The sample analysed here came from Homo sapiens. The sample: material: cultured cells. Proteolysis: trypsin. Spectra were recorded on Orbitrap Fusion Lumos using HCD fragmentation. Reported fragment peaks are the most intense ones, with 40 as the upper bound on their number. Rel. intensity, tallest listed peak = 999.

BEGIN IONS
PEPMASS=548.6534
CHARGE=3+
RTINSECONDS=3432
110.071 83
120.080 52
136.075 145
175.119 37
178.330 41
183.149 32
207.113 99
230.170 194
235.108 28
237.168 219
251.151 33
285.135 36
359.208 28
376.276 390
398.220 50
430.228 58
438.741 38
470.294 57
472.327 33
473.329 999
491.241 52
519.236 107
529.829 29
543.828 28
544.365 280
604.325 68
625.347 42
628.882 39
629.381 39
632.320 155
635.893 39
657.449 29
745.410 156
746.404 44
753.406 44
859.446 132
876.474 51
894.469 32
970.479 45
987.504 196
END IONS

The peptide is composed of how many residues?
12 residues.

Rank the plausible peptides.
1. AYFHLLNQIAPK(tmt) | very high

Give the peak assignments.
110.07: imm(H); 120.08: imm(F); 136.08: imm(Y); 207.11: a2; 230.17: intact tag; 235.11: b2; 237.17: y2^2; 251.15: HL internal; 285.14: FH internal; 376.28: y1; 398.22: FHL internal; 430.23: b7^2; 473.33: y2; 491.24: a4; 519.24: b4; 544.37: y3; 604.33: a5; 632.32: b5; 657.45: y4; 745.41: b6; 859.45: b7; 970.48: b8-NH3; 987.50: b8